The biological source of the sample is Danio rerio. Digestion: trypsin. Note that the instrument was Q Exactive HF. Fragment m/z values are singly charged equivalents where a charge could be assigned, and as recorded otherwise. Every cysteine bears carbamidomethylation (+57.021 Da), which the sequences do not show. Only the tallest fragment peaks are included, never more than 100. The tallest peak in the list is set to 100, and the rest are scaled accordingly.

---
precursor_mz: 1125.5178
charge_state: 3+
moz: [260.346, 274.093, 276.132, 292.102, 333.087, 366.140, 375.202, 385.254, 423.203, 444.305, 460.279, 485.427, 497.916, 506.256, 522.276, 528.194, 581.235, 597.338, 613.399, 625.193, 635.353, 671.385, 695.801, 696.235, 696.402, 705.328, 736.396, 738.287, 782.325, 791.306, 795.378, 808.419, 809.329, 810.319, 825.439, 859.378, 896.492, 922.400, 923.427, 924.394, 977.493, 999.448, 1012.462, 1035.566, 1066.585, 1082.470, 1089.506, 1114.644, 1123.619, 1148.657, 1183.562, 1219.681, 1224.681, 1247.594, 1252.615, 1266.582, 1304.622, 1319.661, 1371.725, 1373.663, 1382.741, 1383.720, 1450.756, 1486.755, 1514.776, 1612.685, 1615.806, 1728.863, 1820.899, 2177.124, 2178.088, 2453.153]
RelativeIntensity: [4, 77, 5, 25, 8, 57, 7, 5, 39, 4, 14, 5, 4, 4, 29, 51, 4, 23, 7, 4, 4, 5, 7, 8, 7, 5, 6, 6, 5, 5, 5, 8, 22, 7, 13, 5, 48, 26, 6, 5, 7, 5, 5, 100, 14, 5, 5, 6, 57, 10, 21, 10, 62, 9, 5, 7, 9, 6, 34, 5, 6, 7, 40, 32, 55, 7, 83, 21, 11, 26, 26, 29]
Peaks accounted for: 333.087: int N(+0.98)GC; 460.279: y4; 597.338: y5; 696.402: y6; 738.287: b6; 791.306: b7-H2O; 808.419: y7-NH3; 809.329: b7; 825.439: y7; 896.492: y8; 922.400: b8; 1066.585: y10; 1123.619: y11; 1183.562: y23++; 1224.681: y12; 1371.725: y13; 1486.755: y14; 1612.685: b16; 1615.806: y15; 2453.153: y24
Interpretation: LN(+0.98)GCYEALSGGTTTEGFEDFTGGIAEVHELAK - 95%
Precursor mass error: +0.6 ppm; Share of listed intensity explained: 40%; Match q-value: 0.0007; Organism: Danio rerio